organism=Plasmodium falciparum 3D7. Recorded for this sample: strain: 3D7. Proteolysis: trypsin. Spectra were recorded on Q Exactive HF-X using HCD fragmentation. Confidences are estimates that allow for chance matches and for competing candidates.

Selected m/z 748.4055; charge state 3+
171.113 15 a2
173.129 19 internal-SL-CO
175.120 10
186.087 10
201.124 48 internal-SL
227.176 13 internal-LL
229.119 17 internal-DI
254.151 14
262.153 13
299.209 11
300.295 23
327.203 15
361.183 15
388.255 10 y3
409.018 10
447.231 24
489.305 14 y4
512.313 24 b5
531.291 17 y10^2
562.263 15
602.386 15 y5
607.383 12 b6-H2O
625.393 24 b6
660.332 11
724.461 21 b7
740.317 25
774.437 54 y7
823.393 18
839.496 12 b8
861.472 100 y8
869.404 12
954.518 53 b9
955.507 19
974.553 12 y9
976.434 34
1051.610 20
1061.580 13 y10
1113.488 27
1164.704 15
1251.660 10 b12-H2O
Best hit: TPSLLLVDDIDSLSGDLTQLK
Conf.: 99%
Chemical formula: C98H167N23O36
Calculated monoisotopic mass: 2242.1944 Da
Mass error: +0.1 ppm
Intensity explained: 60%
Taxon: Plasmodium falciparum
Precursor neutral mass: 2242.195 Da